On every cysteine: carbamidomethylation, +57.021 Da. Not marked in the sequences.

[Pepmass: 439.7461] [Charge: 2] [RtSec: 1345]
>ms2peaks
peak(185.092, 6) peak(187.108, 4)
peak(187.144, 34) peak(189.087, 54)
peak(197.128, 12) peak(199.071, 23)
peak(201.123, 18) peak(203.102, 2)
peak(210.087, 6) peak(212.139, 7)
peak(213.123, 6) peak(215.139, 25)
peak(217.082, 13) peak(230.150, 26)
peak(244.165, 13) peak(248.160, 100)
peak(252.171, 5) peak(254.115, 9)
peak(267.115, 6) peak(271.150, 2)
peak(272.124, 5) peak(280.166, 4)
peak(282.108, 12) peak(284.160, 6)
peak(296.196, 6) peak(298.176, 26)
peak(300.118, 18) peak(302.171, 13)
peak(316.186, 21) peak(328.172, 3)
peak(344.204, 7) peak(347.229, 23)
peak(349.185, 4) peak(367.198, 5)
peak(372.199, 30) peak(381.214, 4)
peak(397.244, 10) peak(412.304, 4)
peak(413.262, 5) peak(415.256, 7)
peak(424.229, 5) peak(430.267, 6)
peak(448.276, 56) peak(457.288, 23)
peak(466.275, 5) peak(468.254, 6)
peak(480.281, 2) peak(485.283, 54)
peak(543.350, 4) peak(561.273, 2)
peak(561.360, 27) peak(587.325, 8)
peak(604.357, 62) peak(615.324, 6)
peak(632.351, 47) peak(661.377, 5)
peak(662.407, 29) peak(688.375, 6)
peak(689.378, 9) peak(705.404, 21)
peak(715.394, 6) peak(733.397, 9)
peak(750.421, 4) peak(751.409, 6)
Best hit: DTTITVTK
Posterior probability: 99%
Close rivals: none
Modified residues: none
Elemental formula: C37H67N9O15
Mass error: +2.3 ppm
Backbone bonds with an ion: 5 of 7
Organism: Leishmania mexicana
Measured neutral mass: 877.478 Da
Matched peaks: a2 = 189.087 | b2-H2O = 199.071 | b2 = 217.082 | y2-H2O = 230.150 | y2 = 248.160 | TVT-H2O internal = 284.160 | TTI-H2O internal = 298.176 | b3-H2O = 300.118 | TVT internal = 302.171 | TTI internal = 316.186 | y3 = 347.229 | TITV internal = 415.256 | y4-H2O = 430.267 | y4 = 448.276 | y5-H2O = 543.350 | y5 = 561.360 | y6 = 662.407
Probable second peptide in the scan: RNTLFTK, charge 2, m/z 440.26; its peaks: b2 = 271.150 | b3 = 372.199 | b4 = 485.283 | b5 = 632.351 | b6 = 733.397

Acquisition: The sample comes from Leishmania mexicana MHOM/GT/2001/U1103. Sample details: strain: MHOM/GT/2001/U1103 Cas9 T7; material: flagellar skeletons (axonemes) of promastigotes; genotype: parental (Cas9 T7); extract: detergent- and salt-insoluble flagellar skeleton fraction. Protein digestion was performed with trypsin. The instrument in this experiment was Q Exactive; ions were fragmented by HCD.